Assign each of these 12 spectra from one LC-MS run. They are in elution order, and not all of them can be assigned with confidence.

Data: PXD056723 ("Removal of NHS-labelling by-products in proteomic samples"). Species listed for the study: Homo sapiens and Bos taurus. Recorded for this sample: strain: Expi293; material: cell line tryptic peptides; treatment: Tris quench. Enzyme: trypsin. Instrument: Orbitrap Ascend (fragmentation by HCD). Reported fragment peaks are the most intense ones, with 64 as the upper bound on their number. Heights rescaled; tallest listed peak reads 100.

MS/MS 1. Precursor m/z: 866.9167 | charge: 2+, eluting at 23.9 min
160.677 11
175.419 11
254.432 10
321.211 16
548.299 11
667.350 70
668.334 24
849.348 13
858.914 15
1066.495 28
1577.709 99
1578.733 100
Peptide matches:
#1 [TMTpro]-GGEASGTSDGGPPPSR	60%
Ion assignments: b3 548.299, y7 667.350, b9 1066.495

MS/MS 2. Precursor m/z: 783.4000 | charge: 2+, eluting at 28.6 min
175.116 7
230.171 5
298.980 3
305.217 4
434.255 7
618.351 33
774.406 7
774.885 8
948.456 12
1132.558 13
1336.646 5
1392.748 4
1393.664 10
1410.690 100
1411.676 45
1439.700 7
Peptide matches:
#1 [TMTpro]-ESQSPDTTIQR	75%
Ion assignments: y1 175.116, b1 434.255, y5 618.351, p-H2O^2+ 774.406, p-NH3^2+ 774.885, b6 948.456, y10 1132.558

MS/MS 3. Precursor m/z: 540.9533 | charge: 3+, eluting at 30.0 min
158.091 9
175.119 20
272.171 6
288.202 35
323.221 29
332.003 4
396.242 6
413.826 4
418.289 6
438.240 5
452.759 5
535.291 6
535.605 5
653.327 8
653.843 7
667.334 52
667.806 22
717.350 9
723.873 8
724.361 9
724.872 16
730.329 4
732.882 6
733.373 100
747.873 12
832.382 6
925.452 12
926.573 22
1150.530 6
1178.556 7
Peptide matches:
#1 [TMTpro]-ISQRDENGELR	70%
Ion assignments: y1-NH3 158.091, y1 175.119, y2 288.202, b5^2+ 452.759, b9^2+ 667.334, y6 717.350, b10^2+ 723.873, y7 832.382

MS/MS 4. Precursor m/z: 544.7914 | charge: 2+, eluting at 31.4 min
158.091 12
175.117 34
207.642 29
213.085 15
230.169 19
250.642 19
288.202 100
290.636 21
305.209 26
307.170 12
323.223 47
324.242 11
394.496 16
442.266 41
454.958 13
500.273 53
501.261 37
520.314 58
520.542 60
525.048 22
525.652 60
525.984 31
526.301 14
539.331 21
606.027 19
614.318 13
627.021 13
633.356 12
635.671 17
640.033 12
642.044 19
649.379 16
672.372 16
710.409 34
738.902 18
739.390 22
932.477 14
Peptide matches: none found

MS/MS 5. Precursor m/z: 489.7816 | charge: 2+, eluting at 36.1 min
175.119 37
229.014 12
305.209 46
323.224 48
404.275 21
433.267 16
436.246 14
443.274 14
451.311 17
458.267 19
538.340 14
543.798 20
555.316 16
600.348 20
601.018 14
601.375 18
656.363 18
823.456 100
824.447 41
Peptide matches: no peptide assigned

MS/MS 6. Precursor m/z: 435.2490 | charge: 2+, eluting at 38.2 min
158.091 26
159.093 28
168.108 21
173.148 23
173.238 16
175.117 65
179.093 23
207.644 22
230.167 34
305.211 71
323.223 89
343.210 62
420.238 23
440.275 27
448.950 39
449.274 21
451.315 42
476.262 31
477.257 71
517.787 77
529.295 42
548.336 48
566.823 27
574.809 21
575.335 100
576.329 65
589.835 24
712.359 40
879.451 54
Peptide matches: no confident match

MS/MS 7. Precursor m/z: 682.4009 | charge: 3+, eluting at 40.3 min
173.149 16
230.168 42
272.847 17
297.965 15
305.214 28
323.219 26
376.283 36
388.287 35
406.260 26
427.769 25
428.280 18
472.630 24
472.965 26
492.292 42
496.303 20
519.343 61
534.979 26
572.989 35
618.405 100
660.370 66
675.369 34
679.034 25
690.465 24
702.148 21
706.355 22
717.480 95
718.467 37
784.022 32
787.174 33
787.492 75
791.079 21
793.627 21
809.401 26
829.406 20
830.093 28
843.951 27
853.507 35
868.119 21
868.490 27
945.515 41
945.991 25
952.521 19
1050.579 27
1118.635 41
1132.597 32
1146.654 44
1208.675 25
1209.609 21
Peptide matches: unknown

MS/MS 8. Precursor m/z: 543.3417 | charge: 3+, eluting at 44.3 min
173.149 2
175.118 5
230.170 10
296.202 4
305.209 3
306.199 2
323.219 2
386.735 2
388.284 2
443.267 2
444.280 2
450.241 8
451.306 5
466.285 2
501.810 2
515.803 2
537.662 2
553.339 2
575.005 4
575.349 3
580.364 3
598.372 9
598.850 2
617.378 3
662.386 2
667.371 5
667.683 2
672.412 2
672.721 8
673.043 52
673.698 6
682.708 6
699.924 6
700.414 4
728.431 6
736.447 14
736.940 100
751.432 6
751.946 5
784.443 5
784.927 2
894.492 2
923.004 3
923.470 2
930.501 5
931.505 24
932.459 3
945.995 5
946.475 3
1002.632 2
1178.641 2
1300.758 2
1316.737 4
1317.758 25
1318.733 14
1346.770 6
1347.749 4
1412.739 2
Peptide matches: no reliable match

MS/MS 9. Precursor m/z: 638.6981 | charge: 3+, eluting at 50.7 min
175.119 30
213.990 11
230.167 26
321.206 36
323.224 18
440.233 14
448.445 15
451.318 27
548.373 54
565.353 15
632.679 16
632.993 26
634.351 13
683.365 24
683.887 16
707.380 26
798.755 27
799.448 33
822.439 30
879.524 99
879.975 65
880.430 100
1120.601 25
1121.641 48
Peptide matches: not identified

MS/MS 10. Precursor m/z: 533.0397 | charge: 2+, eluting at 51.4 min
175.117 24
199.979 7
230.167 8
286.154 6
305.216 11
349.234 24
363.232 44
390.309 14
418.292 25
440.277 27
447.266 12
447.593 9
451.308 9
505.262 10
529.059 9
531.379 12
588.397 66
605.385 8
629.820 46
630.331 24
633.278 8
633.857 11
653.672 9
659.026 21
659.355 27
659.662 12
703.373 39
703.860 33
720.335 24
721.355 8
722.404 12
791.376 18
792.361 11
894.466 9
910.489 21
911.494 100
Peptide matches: no reliable match

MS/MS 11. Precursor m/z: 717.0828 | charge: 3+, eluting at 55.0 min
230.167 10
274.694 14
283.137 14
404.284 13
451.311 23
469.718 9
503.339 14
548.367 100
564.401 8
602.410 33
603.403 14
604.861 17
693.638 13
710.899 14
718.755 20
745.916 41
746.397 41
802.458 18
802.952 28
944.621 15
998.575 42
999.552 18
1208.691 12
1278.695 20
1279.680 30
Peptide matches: no peptide assigned

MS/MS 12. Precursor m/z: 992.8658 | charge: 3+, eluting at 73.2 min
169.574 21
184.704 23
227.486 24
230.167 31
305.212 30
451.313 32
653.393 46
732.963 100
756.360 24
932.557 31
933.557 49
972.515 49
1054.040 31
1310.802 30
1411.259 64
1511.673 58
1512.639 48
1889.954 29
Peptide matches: unknown